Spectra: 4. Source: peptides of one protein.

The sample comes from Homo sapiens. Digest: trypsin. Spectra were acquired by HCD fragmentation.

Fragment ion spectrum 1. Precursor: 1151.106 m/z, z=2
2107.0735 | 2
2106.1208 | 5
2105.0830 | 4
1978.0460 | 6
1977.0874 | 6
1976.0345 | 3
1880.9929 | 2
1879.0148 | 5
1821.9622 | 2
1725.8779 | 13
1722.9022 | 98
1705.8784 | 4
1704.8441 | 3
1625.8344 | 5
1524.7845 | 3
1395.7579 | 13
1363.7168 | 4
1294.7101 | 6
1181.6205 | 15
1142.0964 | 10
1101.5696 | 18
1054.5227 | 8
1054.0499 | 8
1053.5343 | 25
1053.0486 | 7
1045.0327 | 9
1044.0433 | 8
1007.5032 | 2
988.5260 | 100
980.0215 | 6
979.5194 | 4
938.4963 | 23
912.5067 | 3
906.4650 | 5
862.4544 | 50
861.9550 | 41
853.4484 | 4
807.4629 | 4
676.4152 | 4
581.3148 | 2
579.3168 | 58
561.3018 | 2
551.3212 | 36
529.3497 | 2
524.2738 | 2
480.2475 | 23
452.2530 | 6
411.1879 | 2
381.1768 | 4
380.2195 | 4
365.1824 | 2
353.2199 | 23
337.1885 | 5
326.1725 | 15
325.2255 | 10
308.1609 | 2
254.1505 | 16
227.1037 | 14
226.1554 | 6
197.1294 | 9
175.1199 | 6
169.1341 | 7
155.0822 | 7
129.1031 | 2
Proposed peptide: VPEPGVPTETIKDMMFQLLR (0.99)
Interpreted peaks:
175.1199	y1
529.3497	y4
676.4152	y5
807.4629	y6
938.4963	y7
1053.5343	y8
1181.6205	y9
1294.7101	y10
1395.7579	y11
1524.7845	y12
1625.8344	y13
1722.9022	y14
861.9550	y14++
1821.9622	y15
1879.0148	y16
1976.0345	y17
988.5260	y17++
2105.0830	y18
1053.0486	y18++
1101.5696	y19++
197.1294	b2
326.1725	b3
480.2475	b5
579.3168	b6
906.4650	b9
1007.5032	b10
1363.7168	b13
1705.8784	y14-NH3
853.4484	y14-NH3++
979.5194	y17-H2O++
980.0215	y17-NH3++
1044.0433	y18-H2O++
308.1609	b3-H2O
561.3018	b6-H2O
169.1341	a2
452.2530	a5
551.3212	a6
1142.0964	precursor-H2O++
155.0822	internal PG
227.1037	internal PE
254.1505	internal PGV
381.1768	internal PEPG
862.4544	y14++ 13C

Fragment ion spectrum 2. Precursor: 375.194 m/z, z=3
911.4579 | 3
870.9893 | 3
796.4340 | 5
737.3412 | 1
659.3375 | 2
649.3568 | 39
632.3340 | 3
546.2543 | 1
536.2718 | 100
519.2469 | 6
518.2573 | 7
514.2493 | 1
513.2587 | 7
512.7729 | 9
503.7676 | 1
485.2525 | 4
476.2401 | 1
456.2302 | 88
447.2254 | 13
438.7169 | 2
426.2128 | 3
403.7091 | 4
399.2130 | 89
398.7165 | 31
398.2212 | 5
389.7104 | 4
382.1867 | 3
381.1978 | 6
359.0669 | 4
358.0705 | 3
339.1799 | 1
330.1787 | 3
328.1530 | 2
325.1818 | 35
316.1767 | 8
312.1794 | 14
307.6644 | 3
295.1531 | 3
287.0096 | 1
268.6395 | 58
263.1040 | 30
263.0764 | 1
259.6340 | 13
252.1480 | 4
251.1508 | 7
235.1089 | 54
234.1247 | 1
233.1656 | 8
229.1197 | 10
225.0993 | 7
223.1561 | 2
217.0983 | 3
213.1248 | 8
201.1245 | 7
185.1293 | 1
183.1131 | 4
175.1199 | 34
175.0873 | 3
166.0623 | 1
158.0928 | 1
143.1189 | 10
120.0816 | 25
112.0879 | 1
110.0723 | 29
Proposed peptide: (ac)-GLDFLHSHR (0.99)
Interpreted peaks:
175.1199	y1
312.1794	y2
399.2130	y3
536.2718	y4
268.6395	y4++
649.3568	y5
325.1818	y5++
398.7165	y6++
911.4579	y7
456.2302	y7++
512.7729	y8++
213.1248	b2
328.1530	b3
158.0928	y1-NH3
295.1531	y2-NH3
381.1978	y3-H2O
382.1867	y3-NH3
518.2573	y4-H2O
519.2469	y4-NH3
259.6340	y4-H2O++
632.3340	y5-NH3
316.1767	y5-H2O++
389.7104	y6-H2O++
447.2254	y7-H2O++
503.7676	y8-H2O++
185.1293	a2
201.1245	internal LD-CO
223.1561	internal LH-CO
225.0993	internal HS
229.1197	internal LD
235.1089	internal DF-CO
251.1508	internal LH
263.1040	internal DF
398.2212	internal FLH
485.2525	internal FLHS
110.0723	Imm-H
112.0879	Imm-R-NH3
120.0816	Imm-F

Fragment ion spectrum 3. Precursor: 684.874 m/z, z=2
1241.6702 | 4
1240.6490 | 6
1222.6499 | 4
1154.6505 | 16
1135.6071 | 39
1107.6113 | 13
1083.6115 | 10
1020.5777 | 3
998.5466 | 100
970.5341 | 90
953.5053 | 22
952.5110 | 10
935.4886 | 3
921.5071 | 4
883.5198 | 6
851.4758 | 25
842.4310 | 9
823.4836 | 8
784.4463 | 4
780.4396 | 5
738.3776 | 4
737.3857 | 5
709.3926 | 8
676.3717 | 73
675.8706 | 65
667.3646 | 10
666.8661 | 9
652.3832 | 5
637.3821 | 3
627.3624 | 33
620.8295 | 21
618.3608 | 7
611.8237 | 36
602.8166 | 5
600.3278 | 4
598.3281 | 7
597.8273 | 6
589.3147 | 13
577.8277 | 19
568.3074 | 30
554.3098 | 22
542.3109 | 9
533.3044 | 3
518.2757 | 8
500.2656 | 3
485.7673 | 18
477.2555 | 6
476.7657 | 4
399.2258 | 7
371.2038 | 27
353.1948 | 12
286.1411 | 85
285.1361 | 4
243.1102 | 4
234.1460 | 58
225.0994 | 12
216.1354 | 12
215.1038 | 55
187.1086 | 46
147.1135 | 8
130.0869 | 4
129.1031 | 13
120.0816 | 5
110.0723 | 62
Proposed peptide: DVALPRQAFHSK (0.99)
Interpreted peaks:
147.1135	y1
234.1460	y2
371.2038	y3
518.2757	y4
589.3147	y5
970.5341	y8
485.7673	y8++
1083.6115	y9
542.3109	y9++
1154.6505	y10
577.8277	y10++
627.3624	y11++
215.1038	b2
286.1411	b3
399.2258	b4
652.3832	b6
780.4396	b7
851.4758	b8
998.5466	b9
1135.6071	b10
568.3074	b10++
1222.6499	b11
611.8237	b11++
129.1031	y1-H2O
130.0869	y1-NH3
216.1354	y2-H2O
353.1948	y3-H2O
500.2656	y4-H2O
952.5110	y8-H2O
953.5053	y8-NH3
476.7657	y8-H2O++
477.2555	y8-NH3++
533.3044	y9-H2O++
618.3608	y11-H2O++
602.8166	b11-H2O++
187.1086	a2
823.4836	a8
1107.6113	a10
675.8706	precursor-H2O++
225.0994	internal HS
285.1361	internal FH
600.3278	internal PRQAF
737.3857	internal PRQAFH
110.0723	Imm-H
120.0816	Imm-F
676.3717	precursor-H2O++ 13C

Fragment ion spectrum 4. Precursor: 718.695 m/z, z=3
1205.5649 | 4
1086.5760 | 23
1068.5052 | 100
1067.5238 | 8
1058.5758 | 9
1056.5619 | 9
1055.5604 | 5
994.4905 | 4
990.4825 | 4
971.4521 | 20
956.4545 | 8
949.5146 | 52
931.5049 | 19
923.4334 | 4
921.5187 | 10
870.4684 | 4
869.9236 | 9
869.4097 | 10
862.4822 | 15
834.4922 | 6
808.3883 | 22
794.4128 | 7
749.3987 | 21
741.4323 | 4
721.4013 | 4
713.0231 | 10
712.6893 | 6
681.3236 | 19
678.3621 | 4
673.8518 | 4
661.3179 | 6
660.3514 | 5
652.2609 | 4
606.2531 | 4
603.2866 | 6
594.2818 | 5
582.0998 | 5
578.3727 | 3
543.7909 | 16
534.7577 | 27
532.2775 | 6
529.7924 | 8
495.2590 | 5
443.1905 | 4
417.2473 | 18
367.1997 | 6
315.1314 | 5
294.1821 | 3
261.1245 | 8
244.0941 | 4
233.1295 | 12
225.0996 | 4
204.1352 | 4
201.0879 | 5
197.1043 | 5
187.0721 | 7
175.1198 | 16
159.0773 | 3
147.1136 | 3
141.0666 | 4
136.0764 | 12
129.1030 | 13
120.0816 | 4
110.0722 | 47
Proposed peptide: RISAYSALSHPYFQ(deam)DLER (0.99)
Interpreted peaks:
175.1198	y1
417.2473	y3
532.2775	y4
661.3179	y5
808.3883	y6
971.4521	y7
1068.5052	y8
534.7577	y8++
1205.5649	y9
603.2866	y9++
678.3621	b6
749.3987	b7
862.4822	b8
949.5146	b9
1086.5760	b10
543.7909	b10++
673.8518	b12++
990.4825	b17++
594.2818	y9-H2O++
660.3514	b6-H2O
931.5049	b9-H2O
721.4013	a7
834.4922	a8
921.5187	a9
1058.5758	a10
712.6893	precursor-H2O+++
713.0231	precursor-NH3+++
141.0666	internal SA-H2O
159.0773	internal SA
197.1043	internal SH-CO
225.0996	internal SH
233.1295	internal PY-CO
261.1245	internal PY
652.2609	internal PYFQ(deam)D
110.0722	Imm-H
120.0816	Imm-F
136.0764	Imm-Y

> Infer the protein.
Cyclin-dependent kinase 6 (CDK6, Q00534).

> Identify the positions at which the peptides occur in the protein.
VPEPGVPTETIKDMMFQLLR (112-131), GLDFLHSHR (132-140), DVALPRQAFHSK (246-257), RISAYSALSHPYFQDLER (288-305).

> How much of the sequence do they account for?
Sequence coverage is 18% (59 of 326 residues).